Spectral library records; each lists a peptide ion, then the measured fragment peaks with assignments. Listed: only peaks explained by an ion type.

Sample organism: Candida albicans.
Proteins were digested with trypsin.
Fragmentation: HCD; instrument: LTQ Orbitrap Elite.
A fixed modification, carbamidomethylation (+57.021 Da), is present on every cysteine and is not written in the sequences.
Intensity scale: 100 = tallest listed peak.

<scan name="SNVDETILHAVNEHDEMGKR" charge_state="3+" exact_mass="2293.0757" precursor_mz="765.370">
<mzs>202.084 1285.615 110.072 175.120 104.054 768.388 712.335 711.835 997.482 875.945 343.163 185.058 620.323 1214.559 1267.594 1422.653 875.449 872.417 735.351 301.154 322.189 1115.500 102.056 359.177</mzs>
<intensities>100 57 54 50 34 32 21 19 19 18 17 16 16 12 11 10 10 10 10 9 9 9 8 8</intensities>
<annotation>"b2" "y11" "immonium H" "y1" "immonium M" "y13^2+" "y12^2+ M+1" "y12^2+" "y17^2+" "y15^2+ M+1" "internal VNE" "b2-NH3" "y5" "y10" "y11-H2O" "y12" "y15^2+" "y7" "y6" "b3" "internal LHA" "y9" "immonium E" "y6-H2O^2+"</annotation>
</scan>
Estimated confidence: high, 99%

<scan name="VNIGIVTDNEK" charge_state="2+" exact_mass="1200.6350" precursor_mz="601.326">
<mzs>214.120 129.103 875.452 705.345 147.114 606.276 197.093 130.087 988.538 186.125 390.202 505.227 102.056 818.430 367.201 384.227 285.157 258.146 276.156 373.175 270.183</mzs>
<intensities>100 65 47 35 31 27 19 16 15 13 12 11 11 10 9 8 8 7 6 5 5</intensities>
<annotation>"b2" "y1-H2O" "y8" "y6" "y1" "y5" "b2-NH3" "y1-NH3" "y9" "a2" "y3" "y4" "immonium E" "y7" "b4-NH3" "b4" "internal NIG" "y2-H2O" "y2" "y3-NH3" "internal GIV"</annotation>
</scan>
Estimated confidence: high, 99%

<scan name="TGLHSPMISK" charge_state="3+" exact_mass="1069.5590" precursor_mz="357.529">
<mzs>110.072 129.103 234.146 147.114 130.087 104.054 347.230 575.325 308.174 400.211 216.135 391.207 662.358 395.206 131.082 478.270 381.226 316.135 159.077 429.219 496.254 409.220 244.167 342.188 453.195 101.108 338.184 298.123 485.266 288.165 799.419 239.643</mzs>
<intensities>100 55 55 54 41 18 18 16 15 15 14 14 14 11 10 9 8 7 7 6 6 5 5 4 4 4 4 4 4 4 3 3</intensities>
<annotation>"immonium H" "y1-H2O" "y2" "y1" "y1-NH3" "immonium M" "y3" "y5" "internal GLH" "y7^2+" "y2-H2O" "b4-H2O" "y6" "internal GLHS" "a2" "y4" "a4" "internal SPM" "b2" "internal SPMI" "b5" "b4" "a3" "internal PMI" "internal HSPM" "immonium K" "internal LHS" "internal SPM-H2O" "y9^2+" "y5^2+" "y7" "y4^2+"</annotation>
</scan>
Estimated confidence: high, 99%

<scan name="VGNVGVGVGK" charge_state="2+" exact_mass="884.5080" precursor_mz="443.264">
<mzs>129.103 516.318 271.142 204.136 360.228 147.114 157.098 786.452 130.087 615.387 214.120 313.189 769.428 303.204 342.216 172.072 729.431 566.295 410.206 243.146 370.212 328.165 427.231 399.238 526.302 187.109</mzs>
<intensities>100 80 63 57 51 50 46 46 28 24 23 17 17 15 15 13 12 11 10 9 8 6 6 6 5 5</intensities>
<annotation>"a2" "y6" "b3" "y2" "y4" "y1" "b2" "y9" "y1-NH3" "y7" "internal NV" "internal VGVG" "y9-NH3" "y3" "y4-H2O" "internal GN" "y8" "b7-NH3" "b5-NH3" "a3" "b4" "internal GNVG" "b5" "a5" "b6" "y2-NH3"</annotation>
</scan>
Estimated confidence: high, 99%